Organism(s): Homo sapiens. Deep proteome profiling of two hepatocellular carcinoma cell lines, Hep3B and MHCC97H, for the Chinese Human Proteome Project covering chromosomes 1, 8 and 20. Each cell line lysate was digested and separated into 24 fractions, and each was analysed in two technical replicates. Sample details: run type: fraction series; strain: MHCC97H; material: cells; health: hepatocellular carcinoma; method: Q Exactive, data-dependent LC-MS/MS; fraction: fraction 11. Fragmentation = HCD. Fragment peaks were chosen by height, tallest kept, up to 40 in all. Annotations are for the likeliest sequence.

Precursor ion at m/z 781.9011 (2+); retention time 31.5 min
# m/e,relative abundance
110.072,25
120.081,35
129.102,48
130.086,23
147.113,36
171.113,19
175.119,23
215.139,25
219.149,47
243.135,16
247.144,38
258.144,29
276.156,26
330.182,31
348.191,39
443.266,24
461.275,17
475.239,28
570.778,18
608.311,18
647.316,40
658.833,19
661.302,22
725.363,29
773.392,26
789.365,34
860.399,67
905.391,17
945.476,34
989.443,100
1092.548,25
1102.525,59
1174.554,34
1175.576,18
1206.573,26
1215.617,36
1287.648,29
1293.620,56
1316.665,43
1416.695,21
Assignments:
  175.119 y1 +R
  475.239 y3 +YH
  661.302 y5 +AD
  789.365 y6 +Q
  860.399 y7 +A
  989.443 y8 +E
  1102.525 y9 +L
  1215.617 y10 +L
  608.311 y10^2+
  1316.665 y11 +T
  658.833 y11^2+
  247.144 b2 +FV
  348.191 b3 +T
  461.275 b4 +L
  330.182 b3-18
  443.266 b4-18
  219.149 a2
  773.392 p-17^2+
  215.139 int. TL
  243.135 int. LE
  110.072 immonium H
  120.081 immonium F
Best candidate: FVTLLEAQADYHR
Match confidence: secure, 99%
Chemical formula: C71H107N19O21
Calculated mass: 1561.7889 Da
Precursor error: -0.8 ppm
Explained intensity: 59%
Cleavages seen: 9 of 12
Protein: Rho GTPase-activating protein 17 (ARHGAP17, Q68EM7)
Location: 212-224
Protein's organism: Homo sapiens
Observed mass: 1561.788 Da
Order not shown by the fragments: F1-V2, A9-D10, Y11-H12